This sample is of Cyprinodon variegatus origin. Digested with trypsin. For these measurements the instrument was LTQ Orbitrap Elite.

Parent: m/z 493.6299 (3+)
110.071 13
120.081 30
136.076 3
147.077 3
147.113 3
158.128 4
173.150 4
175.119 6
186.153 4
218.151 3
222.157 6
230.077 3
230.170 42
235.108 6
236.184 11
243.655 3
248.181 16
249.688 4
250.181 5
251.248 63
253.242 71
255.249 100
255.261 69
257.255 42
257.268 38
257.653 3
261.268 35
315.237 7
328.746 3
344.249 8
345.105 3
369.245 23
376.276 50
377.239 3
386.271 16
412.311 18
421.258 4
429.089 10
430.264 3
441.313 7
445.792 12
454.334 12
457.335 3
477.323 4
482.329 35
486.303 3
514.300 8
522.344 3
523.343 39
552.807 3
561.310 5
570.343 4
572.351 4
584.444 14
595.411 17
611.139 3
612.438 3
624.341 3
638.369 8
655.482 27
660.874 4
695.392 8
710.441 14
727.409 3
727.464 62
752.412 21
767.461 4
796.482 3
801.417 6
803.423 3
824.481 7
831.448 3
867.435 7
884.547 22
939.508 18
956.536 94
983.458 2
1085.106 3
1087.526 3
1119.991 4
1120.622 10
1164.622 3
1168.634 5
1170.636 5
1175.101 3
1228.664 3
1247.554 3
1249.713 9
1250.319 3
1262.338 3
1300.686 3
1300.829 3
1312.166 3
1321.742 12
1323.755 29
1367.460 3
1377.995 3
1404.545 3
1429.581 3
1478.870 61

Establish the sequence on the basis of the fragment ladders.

Since the precursor at m/z 493.6299 has charge 3+, its neutral mass is 1477.868 Da.

From a start of water plus a proton (19.018), the y ions read from the C-terminal end:
y1 376.276: +357.258 = K(+229.16)
y2 523.343: +147.067 = F
y3 638.369: +115.026 = D
y4 695.392: +57.023 = G
y5 752.412: +57.020 = G
y6 867.435: +115.023 = D
Last y ion to whole peptide (MH+): 611.44 = a gap, left open

b series, N-terminal residue first, counted from a proton (1.007):
b1 386.271: +385.264 = R with the terminal +229.16
b3 612.438: +226.167 = perhaps L/I + L/I
b4 727.464: +115.026 = D
b? 956.536: +229.072 = a gap that could be D + N
(MH+ - H2O) less the final b ion: 504.33 = a gap that could be F + K(+229.16)

The steps fix (tmt)-R(226.167 Da)DGGDFK(tmt), where a mass stands for residues that they leave open.

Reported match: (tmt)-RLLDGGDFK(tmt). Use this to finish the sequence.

LL accounts for the 226.167 gap (calc. 226.168).
Total: 1477.866 Da calculated, 1477.868 Da from the precursor.

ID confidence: 0.99
Fragment annotation: 376.276 y(1) +K(tmt), 523.343 y(2) +F, 638.369 y(3) +D, 695.392 y(4) +G, 752.412 y(5) +G, 867.435 y(6) +D, 386.271 b(1) +(tmt)-R, 250.181 b(2)++ +L, 612.438 b(3) +L, 727.464 b(4) +D, 421.258 b(6)++ +GG, 956.536 b(7) +D, 482.329 b(2)-NH3, 595.411 b(3)-NH3, 710.441 b(4)-NH3, 767.461 b(5)-NH3, 824.481 b(6)-NH3, 939.508 b(7)-NH3, 584.444 a(3), 1478.870 parent, 230.077 internal DGG, 345.105 internal DGGD, 120.081 F immonium, 230.170 cleaved tag